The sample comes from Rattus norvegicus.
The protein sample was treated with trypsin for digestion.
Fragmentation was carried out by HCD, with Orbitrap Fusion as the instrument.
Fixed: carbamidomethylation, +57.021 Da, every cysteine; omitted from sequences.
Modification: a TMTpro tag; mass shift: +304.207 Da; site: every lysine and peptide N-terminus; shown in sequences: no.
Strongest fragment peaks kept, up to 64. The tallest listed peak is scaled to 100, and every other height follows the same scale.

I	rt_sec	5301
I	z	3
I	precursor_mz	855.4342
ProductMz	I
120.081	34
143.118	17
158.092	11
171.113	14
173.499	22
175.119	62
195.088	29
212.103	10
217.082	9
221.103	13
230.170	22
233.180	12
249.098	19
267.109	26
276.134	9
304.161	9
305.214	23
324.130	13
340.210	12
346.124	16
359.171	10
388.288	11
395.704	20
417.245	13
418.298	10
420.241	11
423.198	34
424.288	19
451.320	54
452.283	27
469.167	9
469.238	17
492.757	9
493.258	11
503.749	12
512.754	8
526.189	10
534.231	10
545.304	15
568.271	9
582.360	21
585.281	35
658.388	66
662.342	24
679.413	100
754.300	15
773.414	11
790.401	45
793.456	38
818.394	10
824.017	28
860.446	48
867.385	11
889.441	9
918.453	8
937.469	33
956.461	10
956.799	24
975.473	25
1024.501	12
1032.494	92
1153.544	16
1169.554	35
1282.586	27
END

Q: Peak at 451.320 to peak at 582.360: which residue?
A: The gap is 131.040, which matches methionine (M), residue mass 131.040.

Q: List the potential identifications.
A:
1) DGGQQFSEEFQTLNPMK: very strong

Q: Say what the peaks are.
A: 679.413 y3; 451.320 y1; 790.401 b5; 793.456 y4; 120.081 imm(F); 937.469 b6; 1282.586 b9; 662.342 b4; 305.214 cleaved tag; 582.360 y2; 1153.544 b8; 346.124 internal SEE; 340.210 y3++; 1024.501 b7; 420.241 b1